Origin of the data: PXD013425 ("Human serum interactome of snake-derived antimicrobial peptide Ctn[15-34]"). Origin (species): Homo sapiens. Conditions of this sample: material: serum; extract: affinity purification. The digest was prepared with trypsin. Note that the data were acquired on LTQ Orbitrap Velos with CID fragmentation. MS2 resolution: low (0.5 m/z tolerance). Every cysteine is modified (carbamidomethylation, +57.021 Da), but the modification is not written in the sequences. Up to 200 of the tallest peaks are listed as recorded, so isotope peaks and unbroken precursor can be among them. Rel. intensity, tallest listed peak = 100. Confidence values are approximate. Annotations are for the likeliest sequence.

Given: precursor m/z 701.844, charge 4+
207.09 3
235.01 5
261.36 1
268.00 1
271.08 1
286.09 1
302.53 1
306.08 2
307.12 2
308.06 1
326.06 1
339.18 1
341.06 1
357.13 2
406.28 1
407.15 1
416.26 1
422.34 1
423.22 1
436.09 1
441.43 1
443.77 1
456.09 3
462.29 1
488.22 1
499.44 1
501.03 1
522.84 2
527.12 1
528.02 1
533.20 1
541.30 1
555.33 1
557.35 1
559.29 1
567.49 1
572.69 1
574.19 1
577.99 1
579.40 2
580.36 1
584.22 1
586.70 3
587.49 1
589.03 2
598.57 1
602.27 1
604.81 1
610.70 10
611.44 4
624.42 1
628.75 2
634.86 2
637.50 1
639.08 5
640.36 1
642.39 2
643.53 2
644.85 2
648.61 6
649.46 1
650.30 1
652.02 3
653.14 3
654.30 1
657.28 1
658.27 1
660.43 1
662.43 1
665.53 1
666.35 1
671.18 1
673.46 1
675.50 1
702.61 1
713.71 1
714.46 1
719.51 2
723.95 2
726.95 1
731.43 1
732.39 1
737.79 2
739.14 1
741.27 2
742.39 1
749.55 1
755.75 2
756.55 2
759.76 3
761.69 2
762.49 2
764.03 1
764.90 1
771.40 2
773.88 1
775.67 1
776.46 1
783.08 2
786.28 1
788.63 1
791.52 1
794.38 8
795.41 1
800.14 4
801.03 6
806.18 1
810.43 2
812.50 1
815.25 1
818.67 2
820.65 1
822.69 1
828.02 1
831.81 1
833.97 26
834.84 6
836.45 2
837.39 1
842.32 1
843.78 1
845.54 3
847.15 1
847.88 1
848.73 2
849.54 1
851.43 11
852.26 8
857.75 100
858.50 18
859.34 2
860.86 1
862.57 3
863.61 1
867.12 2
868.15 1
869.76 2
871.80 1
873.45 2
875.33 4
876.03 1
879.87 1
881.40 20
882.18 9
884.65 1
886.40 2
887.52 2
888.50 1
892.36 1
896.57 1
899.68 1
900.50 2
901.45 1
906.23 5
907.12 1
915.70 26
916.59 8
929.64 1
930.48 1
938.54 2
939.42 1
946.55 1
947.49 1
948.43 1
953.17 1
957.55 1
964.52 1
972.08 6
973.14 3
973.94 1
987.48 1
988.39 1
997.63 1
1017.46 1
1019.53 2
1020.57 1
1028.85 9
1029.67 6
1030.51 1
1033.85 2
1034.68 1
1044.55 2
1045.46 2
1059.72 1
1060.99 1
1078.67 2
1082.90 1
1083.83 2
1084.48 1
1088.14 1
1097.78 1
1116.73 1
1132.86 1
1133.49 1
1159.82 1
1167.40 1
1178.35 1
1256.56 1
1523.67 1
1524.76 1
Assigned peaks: 642.39 -> y5 | 1044.55 -> y9 | 586.70 -> y10^2+ | 915.70 -> y16^2+ | 610.70 -> y16^3+ | 972.08 -> y17^2+ | 648.61 -> y17^3+ | 1028.85 -> y18^2+ | 833.97 -> y22^3+ | 857.75 -> y23^3+ | 235.01 -> b2 | 862.57 -> b8 | 851.43 -> y23-H2O^3+ | 845.54 -> b8-NH3 | 207.09 -> a2 | 881.40 -> b16^2+ or y24^3+ | 863.61 -> b8 iso1 | 1045.46 -> y9 iso1
Interpretation: YAATS(fo)QVLLPSKDVMQGTDEHVVCK (favoured, 75%) or YAAT(fo)SQVLLPSKDVMQGTDEHVVCK (outside chance, 10%)
The fragments leave the site open.
Species: Homo sapiens